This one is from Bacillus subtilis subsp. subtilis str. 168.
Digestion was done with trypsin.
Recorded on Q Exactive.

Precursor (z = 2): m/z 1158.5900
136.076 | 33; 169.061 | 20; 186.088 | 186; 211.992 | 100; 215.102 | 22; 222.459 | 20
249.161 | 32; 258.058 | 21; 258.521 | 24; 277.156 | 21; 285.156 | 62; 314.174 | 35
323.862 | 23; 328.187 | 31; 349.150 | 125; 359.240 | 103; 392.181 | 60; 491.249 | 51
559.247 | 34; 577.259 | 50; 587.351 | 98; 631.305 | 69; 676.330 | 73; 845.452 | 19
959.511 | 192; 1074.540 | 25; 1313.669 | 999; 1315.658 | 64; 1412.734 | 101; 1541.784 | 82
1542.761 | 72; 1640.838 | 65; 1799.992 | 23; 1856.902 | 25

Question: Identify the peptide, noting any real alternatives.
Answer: GQYIDVVEVPAADGVTDLDALR
Est. probability: 0.99
Competing matches: -

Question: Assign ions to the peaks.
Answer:
- imm Y, 136.076
- b2-NH3, 169.061
- b2, 186.088
- int DV, 215.102
- int YI-CO, 249.161
- int YI, 277.156
- int IDV, 328.187
- b3, 349.150
- y3, 359.240
- int YID, 392.181
- int YIDV, 491.249
- b5-H2O, 559.247
- b5, 577.259
- y5, 587.351
- b6, 676.330
- y9, 959.511
- y10, 1074.540
- y13, 1313.669
- y14, 1412.734
- y15, 1541.784
- y16, 1640.838